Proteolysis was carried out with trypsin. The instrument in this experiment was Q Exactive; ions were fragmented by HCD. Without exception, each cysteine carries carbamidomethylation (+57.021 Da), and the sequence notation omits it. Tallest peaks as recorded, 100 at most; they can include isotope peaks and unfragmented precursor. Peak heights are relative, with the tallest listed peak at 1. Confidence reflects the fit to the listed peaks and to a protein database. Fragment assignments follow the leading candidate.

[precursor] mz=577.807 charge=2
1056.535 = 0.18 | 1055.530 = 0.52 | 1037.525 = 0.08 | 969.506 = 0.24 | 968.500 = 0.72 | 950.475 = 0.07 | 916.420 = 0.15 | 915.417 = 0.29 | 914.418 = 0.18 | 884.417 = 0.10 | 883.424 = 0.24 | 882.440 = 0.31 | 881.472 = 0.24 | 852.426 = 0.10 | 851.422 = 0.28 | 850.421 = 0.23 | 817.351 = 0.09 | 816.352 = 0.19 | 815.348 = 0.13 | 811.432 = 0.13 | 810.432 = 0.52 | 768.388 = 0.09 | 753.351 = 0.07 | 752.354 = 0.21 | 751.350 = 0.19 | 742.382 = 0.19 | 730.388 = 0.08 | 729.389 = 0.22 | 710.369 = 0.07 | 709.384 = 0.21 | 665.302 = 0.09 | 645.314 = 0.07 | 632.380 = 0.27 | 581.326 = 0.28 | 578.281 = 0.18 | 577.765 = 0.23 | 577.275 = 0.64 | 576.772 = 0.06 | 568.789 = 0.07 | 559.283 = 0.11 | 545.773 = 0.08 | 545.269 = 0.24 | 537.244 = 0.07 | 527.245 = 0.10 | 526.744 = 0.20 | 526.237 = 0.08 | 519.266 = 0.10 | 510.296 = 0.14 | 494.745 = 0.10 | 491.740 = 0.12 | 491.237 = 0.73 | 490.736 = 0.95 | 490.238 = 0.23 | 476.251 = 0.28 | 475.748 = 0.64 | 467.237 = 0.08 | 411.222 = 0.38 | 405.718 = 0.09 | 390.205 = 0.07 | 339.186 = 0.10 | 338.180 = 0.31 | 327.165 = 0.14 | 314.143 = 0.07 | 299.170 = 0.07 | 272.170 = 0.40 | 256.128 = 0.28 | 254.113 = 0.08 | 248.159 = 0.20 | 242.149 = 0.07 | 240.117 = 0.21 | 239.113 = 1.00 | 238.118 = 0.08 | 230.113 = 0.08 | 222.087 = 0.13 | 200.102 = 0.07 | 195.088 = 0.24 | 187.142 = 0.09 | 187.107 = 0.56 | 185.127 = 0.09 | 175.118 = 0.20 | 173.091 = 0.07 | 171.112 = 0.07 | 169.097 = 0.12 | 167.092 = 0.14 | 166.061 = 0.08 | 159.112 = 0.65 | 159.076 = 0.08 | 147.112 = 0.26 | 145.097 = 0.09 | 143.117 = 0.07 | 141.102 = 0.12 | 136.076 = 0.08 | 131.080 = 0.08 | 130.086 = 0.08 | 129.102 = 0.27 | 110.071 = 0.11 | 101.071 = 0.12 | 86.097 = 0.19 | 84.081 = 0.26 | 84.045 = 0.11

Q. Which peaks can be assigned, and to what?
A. 84.045 Imm-Q-NH3 | 84.081 Imm-K-NH3 | 101.071 Imm-Q | 129.102 y1-H2O | 130.086 y1-NH3 | 136.076 Imm-Y | 147.112 y1 | 159.112 a2 | 169.097 b2-H2O | 187.107 b2 | 248.159 y2 | 256.128 b3-H2O | 299.170 QAV internal | 327.165 b4-H2O | 405.718 y7++ | 411.222 y3 | 475.748 y9-H2O++ | 476.251 y9-H2O++ 13C | 519.266 y10-H2O++ | 581.326 y5 | 645.314 b7 | 709.384 y6 | 810.432 y7 | 811.432 y7 13C | 881.472 y8 | 968.500 y9 | 969.506 y9 13C | 1037.525 y10-H2O | 1055.530 y10 | 1056.535 y10 13C

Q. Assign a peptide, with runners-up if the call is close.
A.
1. VSSATQAVYTK (confidence 0.99)

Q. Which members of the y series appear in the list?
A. y1, y2, y3, y5, y6, y7, y8, y9 and y10.

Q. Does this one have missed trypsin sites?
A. There are none.

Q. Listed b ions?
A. b2 and b7.